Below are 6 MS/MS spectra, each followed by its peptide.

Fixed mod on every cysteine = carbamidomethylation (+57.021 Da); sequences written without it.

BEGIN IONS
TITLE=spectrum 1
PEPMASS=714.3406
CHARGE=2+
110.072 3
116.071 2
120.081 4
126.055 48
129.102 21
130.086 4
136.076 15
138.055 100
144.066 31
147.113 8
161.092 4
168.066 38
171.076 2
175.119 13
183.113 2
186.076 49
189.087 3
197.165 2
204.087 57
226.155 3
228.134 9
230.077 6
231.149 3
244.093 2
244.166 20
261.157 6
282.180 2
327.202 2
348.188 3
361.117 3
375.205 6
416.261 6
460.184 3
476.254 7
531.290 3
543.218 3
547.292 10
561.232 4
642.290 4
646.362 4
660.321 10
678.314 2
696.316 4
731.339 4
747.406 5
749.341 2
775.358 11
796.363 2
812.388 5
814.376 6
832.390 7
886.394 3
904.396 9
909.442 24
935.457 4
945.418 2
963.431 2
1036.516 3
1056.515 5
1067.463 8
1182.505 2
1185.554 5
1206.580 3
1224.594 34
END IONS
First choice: TSTGMTVATMPK and O-linked sugar of composition HexNAc1 (+203.079 Da), position not fixed by the fragments
Match confidence: 0.90
Other candidates: none
Peak assignments:
| m/z | ion |
|---|---|
| 147.113 | y1+ |
| 244.166 | y2+ |
| 375.205 | y3+ |
| 476.254 | y4+ |
| 547.292 | y5+ |
| 646.362 | y6+ |
| 747.406 | y7+ |
| 1036.516 | y10+ |
| 189.087 | b2+ |
| 678.314 | b7+ |
| 129.102 | y1-H2O+ |
| 130.086 | y1-NH3+ |
| 226.155 | y2-H2O+ |
| 171.076 | b2-H2O+ |
| 460.184 | b5-H2O+ |
| 561.232 | b6-H2O+ |
| 731.339 | b8-H2O+ |
| 832.390 | b9-H2O+ |
| 963.431 | b10-H2O+ |
| 161.092 | a2+ |
| 138.055 | HexNAc fragment oxonium |
| 144.066 | HexNAc fragment oxonium |
| 168.066 | HexNAc-2H2O oxonium |
| 186.076 | HexNAc-H2O oxonium |
| 204.087 | HexNAc oxonium |
| 1224.594 | Y0+ |

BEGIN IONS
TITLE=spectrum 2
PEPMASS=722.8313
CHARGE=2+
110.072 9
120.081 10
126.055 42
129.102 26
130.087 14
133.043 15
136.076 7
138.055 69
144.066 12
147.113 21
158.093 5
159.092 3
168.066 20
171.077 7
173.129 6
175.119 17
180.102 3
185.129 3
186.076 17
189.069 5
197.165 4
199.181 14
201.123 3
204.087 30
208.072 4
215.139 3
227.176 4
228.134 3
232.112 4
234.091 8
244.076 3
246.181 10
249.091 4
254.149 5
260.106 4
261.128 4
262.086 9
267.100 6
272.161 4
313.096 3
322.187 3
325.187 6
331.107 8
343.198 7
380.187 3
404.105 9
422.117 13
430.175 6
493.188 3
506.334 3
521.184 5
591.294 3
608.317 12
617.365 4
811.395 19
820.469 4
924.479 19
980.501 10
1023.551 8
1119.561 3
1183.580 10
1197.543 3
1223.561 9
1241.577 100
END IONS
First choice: CTCVIGFTGAR with O-linked sugar of composition HexNAc1 (+203.079 Da) (unlocalised)
Match confidence: 0.90
Other candidates: none
Peak assignments:
| m/z | ion |
|---|---|
| 175.119 | y1+ |
| 608.317 | y6+ |
| 820.469 | y8+ |
| 980.501 | y9+ |
| 262.086 | b2+ |
| 422.117 | b3+ |
| 521.184 | b4+ |
| 158.093 | y1-NH3+ |
| 591.294 | y6-NH3+ |
| 244.076 | b2-H2O+ |
| 404.105 | b3-H2O+ |
| 133.043 | a1+ |
| 234.091 | a2+ |
| 493.188 | a4+ |
| 138.055 | HexNAc fragment oxonium |
| 144.066 | HexNAc fragment oxonium |
| 168.066 | HexNAc-2H2O oxonium |
| 186.076 | HexNAc-H2O oxonium |
| 204.087 | HexNAc oxonium |
| 1241.577 | Y0+ |
| 232.112 | CV-CO internal |
| 260.106 | CV internal |
| 120.081 | imm(F) |

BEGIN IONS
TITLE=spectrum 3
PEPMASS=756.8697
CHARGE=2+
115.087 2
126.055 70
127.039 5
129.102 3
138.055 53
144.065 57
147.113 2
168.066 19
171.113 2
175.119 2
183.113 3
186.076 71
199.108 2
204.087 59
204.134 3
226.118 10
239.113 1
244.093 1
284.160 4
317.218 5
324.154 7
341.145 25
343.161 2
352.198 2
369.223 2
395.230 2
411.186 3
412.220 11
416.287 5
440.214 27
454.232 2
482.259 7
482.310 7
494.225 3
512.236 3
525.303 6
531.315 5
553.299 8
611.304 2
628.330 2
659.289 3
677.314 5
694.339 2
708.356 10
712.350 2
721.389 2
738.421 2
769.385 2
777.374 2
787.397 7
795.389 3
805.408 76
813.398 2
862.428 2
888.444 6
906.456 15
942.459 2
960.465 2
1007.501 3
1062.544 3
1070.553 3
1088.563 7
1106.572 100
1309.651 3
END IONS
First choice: VTTPPESTFK + O-linked sugar of composition HexNAc2 (+406.159 Da) (site open)
Match confidence: 0.90
Other candidates: none
Peak assignments:
| m/z | ion |
|---|---|
| 147.113 | y1+ |
| 395.230 | y3+ |
| 482.259 | y4+ |
| 611.304 | y5+ |
| 708.356 | y6+ |
| 805.408 | y7+ |
| 906.456 | y8+ |
| 1007.501 | y9+ |
| 712.350 | b7+ |
| 813.398 | b8+ |
| 960.465 | b9+ |
| 129.102 | y1-H2O+ |
| 787.397 | y7-H2O+ |
| 888.444 | y8-H2O+ |
| 183.113 | b2-H2O+ |
| 284.160 | b3-H2O+ |
| 694.339 | b7-H2O+ |
| 795.389 | b8-H2O+ |
| 942.459 | b9-H2O+ |
| 138.055 | HexNAc fragment oxonium |
| 144.065 | HexNAc fragment oxonium |
| 168.066 | HexNAc-2H2O oxonium |
| 186.076 | HexNAc-H2O oxonium |
| 204.087 | HexNAc oxonium |
| 1106.572 | Y0+ |
| 1309.651 | Y1+ |
| 171.113 | TP-CO internal |
| 199.108 | TP internal |
| 324.154 | PPE internal |
| 411.186 | PPES internal |
| 512.236 | PPEST internal |

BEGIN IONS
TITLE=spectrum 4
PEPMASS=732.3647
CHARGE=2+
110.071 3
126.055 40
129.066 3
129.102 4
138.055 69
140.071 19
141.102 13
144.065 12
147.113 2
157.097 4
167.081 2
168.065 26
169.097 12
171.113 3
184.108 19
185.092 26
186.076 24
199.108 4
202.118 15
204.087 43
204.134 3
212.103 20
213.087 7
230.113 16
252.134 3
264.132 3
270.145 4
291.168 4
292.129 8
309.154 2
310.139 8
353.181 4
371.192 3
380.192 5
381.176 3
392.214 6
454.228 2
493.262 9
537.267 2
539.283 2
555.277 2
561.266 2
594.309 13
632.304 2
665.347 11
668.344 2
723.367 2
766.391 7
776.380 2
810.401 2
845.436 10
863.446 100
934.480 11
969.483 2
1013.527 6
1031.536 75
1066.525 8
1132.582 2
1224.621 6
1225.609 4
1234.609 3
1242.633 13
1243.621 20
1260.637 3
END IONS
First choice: QTPAPTATTTSGK with O-linked sugar of composition HexNAc1 (+203.079 Da) (unlocalised)
Match confidence: 0.90
Other candidates: none
Peak assignments:
| m/z | ion |
|---|---|
| 147.113 | y1+ |
| 204.134 | y2+ |
| 291.168 | y3+ |
| 392.214 | y4+ |
| 493.262 | y5+ |
| 594.309 | y6+ |
| 665.347 | y7+ |
| 766.391 | y8+ |
| 863.446 | y9+ |
| 934.480 | y10+ |
| 1031.536 | y11+ |
| 1132.582 | y12+ |
| 230.113 | b2+ |
| 129.102 | y1-H2O+ |
| 845.436 | y9-H2O+ |
| 1013.527 | y11-H2O+ |
| 212.103 | b2-H2O+ |
| 213.087 | b2-NH3+ |
| 309.154 | b3-H2O+ |
| 310.139 | b3-NH3+ |
| 380.192 | b4-H2O+ |
| 381.176 | b4-NH3+ |
| 202.118 | a2+ |
| 138.055 | HexNAc fragment oxonium |
| 144.065 | HexNAc fragment oxonium |
| 168.065 | HexNAc-2H2O oxonium |
| 186.076 | HexNAc-H2O oxonium |
| 204.087 | HexNAc oxonium |
| 1260.637 | Y0+ |
| 141.102 | PA-CO internal |
| 169.097 | PA internal |
| 171.113 | TP-CO internal |
| 199.108 | TP internal |
| 252.134 | TPA-H2O internal |
| 270.145 | TPA internal |
| 371.192 | PTAT internal |
| 539.283 | PAPTAT internal |

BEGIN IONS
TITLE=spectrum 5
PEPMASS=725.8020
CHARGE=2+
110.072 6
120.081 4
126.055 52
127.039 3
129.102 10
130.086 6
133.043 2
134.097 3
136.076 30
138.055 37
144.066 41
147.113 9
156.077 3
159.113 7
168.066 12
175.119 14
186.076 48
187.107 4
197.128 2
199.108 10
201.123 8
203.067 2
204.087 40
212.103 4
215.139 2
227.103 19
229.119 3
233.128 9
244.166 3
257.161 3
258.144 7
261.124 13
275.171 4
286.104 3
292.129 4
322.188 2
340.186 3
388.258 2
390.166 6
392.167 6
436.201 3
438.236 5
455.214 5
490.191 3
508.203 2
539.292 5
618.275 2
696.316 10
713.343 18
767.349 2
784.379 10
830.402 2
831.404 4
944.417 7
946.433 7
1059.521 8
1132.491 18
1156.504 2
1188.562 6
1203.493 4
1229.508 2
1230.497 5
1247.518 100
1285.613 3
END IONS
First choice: DSTCAPYMFR, carrying O-linked sugar of composition HexNAc1 (+203.079 Da) at an undetermined site
Match confidence: 0.90
Other candidates: none
Peak assignments:
| m/z | ion |
|---|---|
| 175.119 | y1+ |
| 322.188 | y2+ |
| 713.343 | y5+ |
| 784.379 | y6+ |
| 944.417 | y7+ |
| 1132.491 | y9+ |
| 203.067 | b2+ |
| 436.201 | y3-NH3+ |
| 696.316 | y5-NH3+ |
| 767.349 | y6-NH3+ |
| 286.104 | b3-H2O+ |
| 138.055 | HexNAc fragment oxonium |
| 144.066 | HexNAc fragment oxonium |
| 168.066 | HexNAc-2H2O oxonium |
| 186.076 | HexNAc-H2O oxonium |
| 204.087 | HexNAc oxonium |
| 1247.518 | Y0+ |
| 233.128 | PY-CO internal |
| 261.124 | PY internal |
| 392.167 | PYM internal |
| 120.081 | imm(F) |
| 133.043 | imm(C(cam)) |
| 136.076 | imm(Y) |

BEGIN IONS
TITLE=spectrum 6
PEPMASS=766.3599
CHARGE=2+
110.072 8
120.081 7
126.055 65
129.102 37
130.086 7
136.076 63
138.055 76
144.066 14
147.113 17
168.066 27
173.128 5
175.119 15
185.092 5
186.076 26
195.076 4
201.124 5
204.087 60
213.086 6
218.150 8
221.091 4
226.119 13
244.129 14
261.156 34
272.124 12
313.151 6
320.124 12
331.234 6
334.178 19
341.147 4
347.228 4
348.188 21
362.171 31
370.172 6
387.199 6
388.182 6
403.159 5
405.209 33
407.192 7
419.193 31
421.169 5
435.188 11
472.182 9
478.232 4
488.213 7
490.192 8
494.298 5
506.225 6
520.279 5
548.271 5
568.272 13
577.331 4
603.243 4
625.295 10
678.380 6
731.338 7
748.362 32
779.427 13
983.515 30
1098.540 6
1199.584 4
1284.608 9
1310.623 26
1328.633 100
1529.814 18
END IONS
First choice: ETDGFTTTTVTR plus O-linked sugar of composition HexNAc1 (+203.079 Da), site not determined
Match confidence: 0.90
Other candidates: none
Peak assignments:
| m/z | ion |
|---|---|
| 175.119 | y1+ |
| 577.331 | y5+ |
| 678.380 | y6+ |
| 779.427 | y7+ |
| 983.515 | y9+ |
| 1098.540 | y10+ |
| 1199.584 | y11+ |
| 213.086 | b2-H2O+ |
| 138.055 | HexNAc fragment oxonium |
| 144.066 | HexNAc fragment oxonium |
| 168.066 | HexNAc-2H2O oxonium |
| 186.076 | HexNAc-H2O oxonium |
| 204.087 | HexNAc oxonium |
| 1328.633 | Y0+ |
| 320.124 | DGF internal |
| 407.192 | GFTT internal |
| 421.169 | TDGF internal |
| 120.081 | imm(F) |

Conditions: Organisms in this study: Spodoptera frugiperda and Trichoplusia ni. Enzyme used for proteolysis: trypsin. The software merged each recognised isotope cluster into one peak at charge 1.